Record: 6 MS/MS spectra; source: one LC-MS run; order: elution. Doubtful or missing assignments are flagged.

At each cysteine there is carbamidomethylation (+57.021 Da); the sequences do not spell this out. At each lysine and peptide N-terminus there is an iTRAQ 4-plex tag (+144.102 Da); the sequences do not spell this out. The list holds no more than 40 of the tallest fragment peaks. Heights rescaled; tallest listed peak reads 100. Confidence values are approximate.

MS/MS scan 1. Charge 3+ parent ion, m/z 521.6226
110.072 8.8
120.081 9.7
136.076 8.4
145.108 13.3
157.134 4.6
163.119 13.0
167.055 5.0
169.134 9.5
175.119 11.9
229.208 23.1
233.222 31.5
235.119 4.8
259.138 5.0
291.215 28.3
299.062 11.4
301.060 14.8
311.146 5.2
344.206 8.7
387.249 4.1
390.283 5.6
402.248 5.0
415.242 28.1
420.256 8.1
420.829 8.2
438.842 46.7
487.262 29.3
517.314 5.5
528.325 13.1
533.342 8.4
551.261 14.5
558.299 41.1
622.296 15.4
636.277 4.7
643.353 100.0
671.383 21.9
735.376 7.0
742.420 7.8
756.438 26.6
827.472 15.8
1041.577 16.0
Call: AQALDLALAGM(ox)ATR selected as M+1 (secure)
Annotation:
- 643.353: b5
- 558.299: y6-64
- 487.262: y5-64
- 415.242: b3
- 756.438: b6
- 671.383: y7-64
- 827.472: b7
- 622.296: y6
- 551.261: y5
- 145.108: cleaved tag
- 528.325: b4
- 175.119: y1
- 344.206: b2
- 742.420: y8-64
- 735.376: y7
- 259.138: y2-17
- 387.249: a3

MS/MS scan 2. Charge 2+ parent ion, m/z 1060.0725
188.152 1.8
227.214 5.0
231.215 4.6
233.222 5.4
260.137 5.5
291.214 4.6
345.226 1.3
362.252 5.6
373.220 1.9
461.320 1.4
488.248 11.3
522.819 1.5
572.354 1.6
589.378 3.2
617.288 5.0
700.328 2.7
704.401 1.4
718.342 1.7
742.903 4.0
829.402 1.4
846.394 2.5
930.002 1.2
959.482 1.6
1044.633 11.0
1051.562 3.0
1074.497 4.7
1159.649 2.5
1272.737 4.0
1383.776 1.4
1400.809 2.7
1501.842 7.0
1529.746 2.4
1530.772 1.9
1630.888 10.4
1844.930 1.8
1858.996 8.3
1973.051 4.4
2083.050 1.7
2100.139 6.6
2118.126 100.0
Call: DLDETQLDALRDQVAK selected as M+1 (secure)
Annotation:
- 2118.126: precursor
- 488.248: b3
- 1044.633: y8
- 1630.888: y13
- 1858.996: y15
- 1501.842: y12
- 362.252: y2
- 260.137: b1
- 617.288: b4
- 1074.497: b8
- 291.214: y1
- 742.903: y12-17^2+
- 1272.737: y10
- 589.378: y4
- 1400.809: y11
- 700.328: b5-18
- 846.394: b6
- 1159.649: y9
- 1529.746: b12
- 373.220: b2
- 718.342: b5
- 572.354: y4-17
- 959.482: b7
- 522.819: y8^2+
- 829.402: b13^2+
- 461.320: y3
- 1383.776: y11-17
- 704.401: y5
- 345.226: a2
- 930.002: y15^2+

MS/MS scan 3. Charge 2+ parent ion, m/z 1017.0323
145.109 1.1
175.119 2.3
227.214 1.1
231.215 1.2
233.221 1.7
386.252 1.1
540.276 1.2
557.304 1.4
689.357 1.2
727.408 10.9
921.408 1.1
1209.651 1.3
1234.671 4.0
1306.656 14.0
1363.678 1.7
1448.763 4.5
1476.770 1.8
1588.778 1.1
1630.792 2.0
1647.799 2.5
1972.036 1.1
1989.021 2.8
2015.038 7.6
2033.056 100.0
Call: IQPVGQLTMGDGIPVGER, carrying a sodium ion in place of a proton (+21.982 Da) at an undetermined site (uncertain)
Annotation:
- 2033.056: precursor
- 1306.656: b11
- 727.408: y7
- 1448.763: a13
- 1647.799: y16
- 175.119: y1
- 1630.792: y16-17
- 1476.770: b13
- 1363.678: b12
- 557.304: y5
- 540.276: y5-17
- 145.109: cleaved tag
- 386.252: b2

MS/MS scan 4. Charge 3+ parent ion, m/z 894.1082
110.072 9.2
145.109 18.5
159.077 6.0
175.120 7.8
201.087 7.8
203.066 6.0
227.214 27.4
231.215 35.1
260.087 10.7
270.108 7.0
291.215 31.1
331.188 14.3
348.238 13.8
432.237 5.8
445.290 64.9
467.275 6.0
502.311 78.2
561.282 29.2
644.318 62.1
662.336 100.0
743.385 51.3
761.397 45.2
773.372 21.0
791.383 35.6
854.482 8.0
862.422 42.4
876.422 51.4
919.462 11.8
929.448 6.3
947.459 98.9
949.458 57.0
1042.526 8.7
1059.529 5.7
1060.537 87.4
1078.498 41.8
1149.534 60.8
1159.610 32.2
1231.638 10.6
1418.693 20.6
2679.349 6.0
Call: WTETVN(deam)ALVSDGIAESAECGPGK (secure)
Precursor mass error: +3.2 ppm
Annotation:
- 947.459: b7
- 1060.537: b8
- 502.311: y4
- 445.290: y3
- 644.318: b4-18
- 1149.534: y10
- 949.458: y8
- 876.422: b6
- 743.385: b5-18
- 761.397: b5
- 862.422: y7
- 1078.498: y9
- 791.383: y6
- 1159.610: b9
- 291.215: y1
- 561.282: b3
- 773.372: y6-18
- 1418.693: b12
- 145.109: cleaved tag
- 331.188: b1
- 348.238: y2
- 919.462: a7
- 260.087: int SDG
- 1042.526: b8-18
- 201.087: int AE
- 929.448: b7-18
- 203.066: int SD
- 159.077: int SA
- 432.237: b2

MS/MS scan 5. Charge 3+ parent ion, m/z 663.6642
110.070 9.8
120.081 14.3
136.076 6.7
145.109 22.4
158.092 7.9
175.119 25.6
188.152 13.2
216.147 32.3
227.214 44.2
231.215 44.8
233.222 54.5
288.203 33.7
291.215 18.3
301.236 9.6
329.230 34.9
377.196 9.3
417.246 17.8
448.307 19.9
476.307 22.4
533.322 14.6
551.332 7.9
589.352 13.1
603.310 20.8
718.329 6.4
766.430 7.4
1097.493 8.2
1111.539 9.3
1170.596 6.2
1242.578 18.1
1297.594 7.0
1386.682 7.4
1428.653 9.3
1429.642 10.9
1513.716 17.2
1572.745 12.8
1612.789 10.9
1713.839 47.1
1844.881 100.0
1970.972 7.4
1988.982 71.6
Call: MTVLFTGVNAADADEIR with a sodium ion in place of a proton (+21.982 Da); the site is not settled (probable)
Annotation:
- 1988.982: precursor
- 1713.839: y16
- 288.203: y2
- 175.119: y1
- 145.109: cleaved tag
- 603.310: y5
- 417.246: y3
- 1513.716: y14
- 120.081: immonium F
- 589.352: b4
- 1572.745: b14
- 1612.789: y15
- 377.196: b2
- 158.092: y1-17
- 1386.682: b12

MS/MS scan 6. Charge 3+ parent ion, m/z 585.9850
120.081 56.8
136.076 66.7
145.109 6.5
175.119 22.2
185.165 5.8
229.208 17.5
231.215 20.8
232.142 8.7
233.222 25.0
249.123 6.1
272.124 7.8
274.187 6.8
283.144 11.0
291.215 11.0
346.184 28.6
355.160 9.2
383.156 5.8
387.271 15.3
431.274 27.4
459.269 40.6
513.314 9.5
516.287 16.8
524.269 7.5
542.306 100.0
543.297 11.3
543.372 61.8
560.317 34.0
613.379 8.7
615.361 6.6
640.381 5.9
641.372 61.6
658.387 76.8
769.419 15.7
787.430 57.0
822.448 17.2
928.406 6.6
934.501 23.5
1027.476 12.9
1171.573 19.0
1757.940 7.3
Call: SNLTVYFEN(deam)GVLVR (secure)
Precursor mass error: +0.4 ppm
Annotation:
- 542.306: b4-18
- 658.387: y6
- 136.076: immonium Y
- 641.372: b5-18
- 787.430: y7
- 120.081: immonium F
- 459.269: b3
- 560.317: b4
- 346.184: b2
- 431.274: a3
- 934.501: y8
- 175.119: y1
- 822.448: b6
- 769.419: y7-18
- 387.271: y3
- 232.142: b1
- 272.124: int N(deam)GV
- 274.187: y2
- 145.109: cleaved tag

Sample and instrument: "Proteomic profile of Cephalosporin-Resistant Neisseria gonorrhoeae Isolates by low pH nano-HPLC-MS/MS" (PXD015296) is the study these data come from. The origin of the sample is Neisseria gonorrhoeae. Conditions of this sample: material: cells; medium: GC agar; time: 20 h growth; extract: whole-cell lysate, tryptic peptides; itraq channels: reference strain ATCC 49226 (114) and three cephalosporin-resistant clinical isolates (115, 116, 117). The digest was prepared with trypsin. Spectra were acquired on Q Exactive.